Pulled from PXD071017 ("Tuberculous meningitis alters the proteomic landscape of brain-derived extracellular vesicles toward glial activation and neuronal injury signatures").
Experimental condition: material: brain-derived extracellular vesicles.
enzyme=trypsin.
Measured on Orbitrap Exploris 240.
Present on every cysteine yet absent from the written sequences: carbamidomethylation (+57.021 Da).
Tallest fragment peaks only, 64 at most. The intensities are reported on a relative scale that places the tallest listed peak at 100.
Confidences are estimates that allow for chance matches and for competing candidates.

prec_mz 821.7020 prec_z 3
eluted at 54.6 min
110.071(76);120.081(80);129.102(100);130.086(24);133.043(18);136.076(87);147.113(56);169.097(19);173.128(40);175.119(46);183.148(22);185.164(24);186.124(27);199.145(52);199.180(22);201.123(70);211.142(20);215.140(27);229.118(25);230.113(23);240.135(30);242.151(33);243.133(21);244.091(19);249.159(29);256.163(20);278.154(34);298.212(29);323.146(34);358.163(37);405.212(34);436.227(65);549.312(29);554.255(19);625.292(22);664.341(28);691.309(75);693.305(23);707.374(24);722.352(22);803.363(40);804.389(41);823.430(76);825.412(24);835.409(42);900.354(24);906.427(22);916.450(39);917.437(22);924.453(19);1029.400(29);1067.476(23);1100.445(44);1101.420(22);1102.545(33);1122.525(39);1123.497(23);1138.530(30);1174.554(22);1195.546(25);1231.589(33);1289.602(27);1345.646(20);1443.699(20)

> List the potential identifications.
NAHILDGNATDLQAECDAFEMK, probability 99%

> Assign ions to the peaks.
immonium H at 110.071 | immonium F at 120.081 | y1-H2O+ at 129.102 | y1-NH3+ at 130.086 | immonium C(cam) at 133.043 | y1+ at 147.113 | y2+ at 278.154 | b3+ at 323.146 | b4+ at 436.227 | b5+ at 549.312 | y4+ at 554.255 | y5+ at 625.292 | b6+ at 664.341 | b8+ at 835.409 | y7+ at 900.354 | b9+ at 906.427 | y8+ at 1029.400 | y9+ at 1100.445 | b11+ at 1122.525 | b13-H2O+ at 1345.646

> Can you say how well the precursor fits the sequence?
The error is 0.0 ppm, given a calculated m/z of 821.7020.